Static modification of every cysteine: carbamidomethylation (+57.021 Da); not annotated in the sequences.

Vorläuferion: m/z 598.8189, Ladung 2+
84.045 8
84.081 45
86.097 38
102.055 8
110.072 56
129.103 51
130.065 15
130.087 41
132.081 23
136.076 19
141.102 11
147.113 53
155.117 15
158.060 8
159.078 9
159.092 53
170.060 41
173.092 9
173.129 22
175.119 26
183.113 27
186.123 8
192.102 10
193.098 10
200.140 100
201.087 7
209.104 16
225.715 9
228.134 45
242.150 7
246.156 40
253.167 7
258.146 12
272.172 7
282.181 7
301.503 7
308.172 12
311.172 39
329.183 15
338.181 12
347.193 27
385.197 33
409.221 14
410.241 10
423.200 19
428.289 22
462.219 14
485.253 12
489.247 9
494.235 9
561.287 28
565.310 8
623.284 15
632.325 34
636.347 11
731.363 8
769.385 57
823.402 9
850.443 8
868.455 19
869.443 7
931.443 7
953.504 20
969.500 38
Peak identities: y1 +K at 147.113; y3 +AE at 347.193; y4 +D at 462.219; y5 +V at 561.287; y6 +A at 632.325; y7 +H at 769.385; y7^2 at 385.197; y8 +V at 868.455; y9 +T at 969.500; y9^2 at 485.253; b2 +NL at 228.134; b3 +T at 329.183; b5 +VH at 565.310; b6 +A at 636.347; b8 +VD at 850.443; y1-H2O at 129.103; y1-NH3 at 130.087; y2-H2O at 258.146; b3-H2O at 311.172; b4-H2O at 410.241; a2 at 200.140; int(AE-CO) at 173.092; int(AE) at 201.087; int(HA) at 209.104; int(VHA) at 308.172; int(TVH) at 338.181; int(TVHA) at 409.221; int(HAVD) at 423.200; immonium E-H2O at 84.045; immonium K-NH3 at 84.081; immonium L/I at 86.097; immonium E at 102.055; immonium H at 110.072
Peptide call: NLTVHAVDAEK
How sure: 0.99
Lower-ranked matches: n/a
Elemental formula: C51H85N15O18; Monoisotopic mass: 1195.6197 Da; Bonds covered: 8 of 10; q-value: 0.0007; From protein: Large ribosomal subunit protein uL3 (rplC, A0ABY6IA71); Protein positions: 178-188; Measured neutral mass: 1195.623 Da; Cleavage: one end was not made by the enzyme; Order taken from the database: N1-L2, A9-E10

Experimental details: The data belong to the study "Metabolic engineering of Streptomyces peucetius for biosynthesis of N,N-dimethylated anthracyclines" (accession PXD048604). The origin of the sample is Streptomyces peucetius subsp. caesius. Proteins were proteolysed with trypsin. Fragmentation was carried out by HCD, with Q Exactive HF as the instrument.